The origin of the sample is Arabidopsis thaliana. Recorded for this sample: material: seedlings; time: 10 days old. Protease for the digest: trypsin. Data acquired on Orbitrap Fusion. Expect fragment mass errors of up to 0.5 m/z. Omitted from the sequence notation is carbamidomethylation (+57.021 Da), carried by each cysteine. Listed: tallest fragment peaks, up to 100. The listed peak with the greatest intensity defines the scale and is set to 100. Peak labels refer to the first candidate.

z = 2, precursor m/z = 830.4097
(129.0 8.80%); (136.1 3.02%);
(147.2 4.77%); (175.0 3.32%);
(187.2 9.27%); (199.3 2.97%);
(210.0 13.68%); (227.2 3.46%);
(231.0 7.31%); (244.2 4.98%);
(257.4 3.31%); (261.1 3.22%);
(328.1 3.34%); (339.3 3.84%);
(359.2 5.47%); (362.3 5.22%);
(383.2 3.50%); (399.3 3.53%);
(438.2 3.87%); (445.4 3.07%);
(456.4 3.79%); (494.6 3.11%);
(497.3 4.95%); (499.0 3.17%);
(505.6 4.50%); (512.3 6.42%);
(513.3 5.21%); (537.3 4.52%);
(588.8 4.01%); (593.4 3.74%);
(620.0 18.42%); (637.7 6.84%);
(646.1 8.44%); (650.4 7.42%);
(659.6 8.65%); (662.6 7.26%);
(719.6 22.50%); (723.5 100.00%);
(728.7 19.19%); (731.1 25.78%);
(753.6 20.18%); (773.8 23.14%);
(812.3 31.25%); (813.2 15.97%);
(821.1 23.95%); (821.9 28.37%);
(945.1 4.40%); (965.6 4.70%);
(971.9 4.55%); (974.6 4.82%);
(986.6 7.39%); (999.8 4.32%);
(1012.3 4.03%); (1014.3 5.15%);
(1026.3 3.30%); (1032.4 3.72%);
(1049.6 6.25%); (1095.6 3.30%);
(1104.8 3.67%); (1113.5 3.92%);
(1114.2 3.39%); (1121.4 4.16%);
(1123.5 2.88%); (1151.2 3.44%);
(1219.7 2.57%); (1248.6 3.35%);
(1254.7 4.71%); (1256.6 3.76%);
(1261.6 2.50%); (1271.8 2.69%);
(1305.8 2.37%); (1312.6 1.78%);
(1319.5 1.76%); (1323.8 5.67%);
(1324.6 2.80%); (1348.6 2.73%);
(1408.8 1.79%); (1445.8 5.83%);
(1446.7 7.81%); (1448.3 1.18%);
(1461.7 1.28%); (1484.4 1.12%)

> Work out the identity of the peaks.
129.0 y1-H2O, 136.1 Y immonium, 147.2 y1, 187.2 a2, 244.2 y2-NH3, 261.1 y2, 362.3 y3, 646.1 y5, 723.5 y12++, 773.8 y13++, 821.1 precursor-H2O++, 1219.7 y10, 1348.6 y11, 1445.8 y12

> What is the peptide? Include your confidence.
LTPETATHYHFTNK 0.99

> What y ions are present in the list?
y1, y2, y3, y5, y10, y11, y12 and y13.

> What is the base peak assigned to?
m/z 723.5 = y12++; the last 12 residues (PETATHYHFTNK), charge 2+.